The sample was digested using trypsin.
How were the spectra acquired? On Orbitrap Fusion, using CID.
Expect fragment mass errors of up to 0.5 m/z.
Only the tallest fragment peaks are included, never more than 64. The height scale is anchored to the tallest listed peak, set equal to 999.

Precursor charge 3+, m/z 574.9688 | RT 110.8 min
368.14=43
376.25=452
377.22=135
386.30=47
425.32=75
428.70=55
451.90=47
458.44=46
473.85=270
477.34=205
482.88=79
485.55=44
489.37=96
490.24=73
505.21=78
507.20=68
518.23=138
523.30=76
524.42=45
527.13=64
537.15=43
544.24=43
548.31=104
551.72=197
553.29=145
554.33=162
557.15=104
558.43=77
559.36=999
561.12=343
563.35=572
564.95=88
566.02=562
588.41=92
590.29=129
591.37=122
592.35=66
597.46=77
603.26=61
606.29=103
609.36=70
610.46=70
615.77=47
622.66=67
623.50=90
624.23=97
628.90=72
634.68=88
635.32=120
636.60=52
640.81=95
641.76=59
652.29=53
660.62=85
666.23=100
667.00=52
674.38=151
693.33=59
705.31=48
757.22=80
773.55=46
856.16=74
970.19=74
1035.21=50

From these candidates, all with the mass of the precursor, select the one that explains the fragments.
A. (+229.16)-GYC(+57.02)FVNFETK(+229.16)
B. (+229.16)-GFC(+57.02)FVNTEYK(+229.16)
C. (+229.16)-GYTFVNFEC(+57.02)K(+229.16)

Option A: (+229.16)-GYC(+57.02)FVNFETK(+229.16). A count of matched b and y ions gives 8 for A, 2 for B and 2 for C.

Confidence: 0.99
Marked peaks: 376.25 is y1 | 477.34 is y2 | 606.29 is y3 | 557.15 is y7++ | 610.46 is b3 | 757.22 is b4 | 559.36 is b7++ | 624.23 is b8++ | 674.38 is b9++ | 588.41 is y3-H2O | 548.31 is y7-H2O++ | 377.22 is y1 M+1